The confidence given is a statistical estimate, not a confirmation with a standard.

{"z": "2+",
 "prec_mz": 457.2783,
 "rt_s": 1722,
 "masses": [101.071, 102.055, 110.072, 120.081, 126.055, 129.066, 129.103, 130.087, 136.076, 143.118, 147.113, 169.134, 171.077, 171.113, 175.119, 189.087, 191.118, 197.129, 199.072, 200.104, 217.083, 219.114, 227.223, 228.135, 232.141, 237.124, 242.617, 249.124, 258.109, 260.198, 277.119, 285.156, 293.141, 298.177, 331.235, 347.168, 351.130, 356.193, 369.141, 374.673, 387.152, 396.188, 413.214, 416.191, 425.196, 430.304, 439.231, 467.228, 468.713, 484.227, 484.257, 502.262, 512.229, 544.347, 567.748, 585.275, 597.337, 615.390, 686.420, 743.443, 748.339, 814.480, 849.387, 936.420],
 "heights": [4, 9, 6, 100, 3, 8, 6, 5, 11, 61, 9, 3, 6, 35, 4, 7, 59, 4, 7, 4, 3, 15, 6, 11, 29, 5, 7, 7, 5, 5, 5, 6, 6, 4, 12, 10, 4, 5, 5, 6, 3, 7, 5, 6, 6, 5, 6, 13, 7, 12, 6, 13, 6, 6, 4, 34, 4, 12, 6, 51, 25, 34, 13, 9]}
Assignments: 143.118 -> a2; 743.443 -> y8; 171.113 -> b2; 814.480 -> y9; 467.228 -> b6-NH3; 331.235 -> y3; 615.390 -> y6; 228.135 -> b3; 147.113 -> y1; 544.347 -> y5; 129.103 -> y1-H2O; 484.257 -> b6; 686.420 -> y7; 285.156 -> int(ANV); 356.193 -> int(AANV); 260.198 -> y2; 430.304 -> y4; 130.087 -> y1-NH3; 200.104 -> int(AGA)
Suggested sequence: VAGAANVAIK, confident
Mass error: +3.0 ppm; Share of listed intensity explained: 37%; Bond coverage: 9 of 9; Specificity: one end was not made by the enzyme; Stretches of unproven order: none

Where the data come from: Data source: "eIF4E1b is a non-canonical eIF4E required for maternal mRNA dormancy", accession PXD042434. Derived from Danio rerio. Anti-GFP agarose immunoprecipitation from oocyte or embryo lysates, on-bead tryptic digestion; nanoLC (PepMap C18, 120 min gradient) on Orbitrap Exploris 480 or Orbitrap Eclipse with FAIMS, data-dependent acquisition. The enzyme used for digestion was trypsin. Peptides were fragmented with HCD.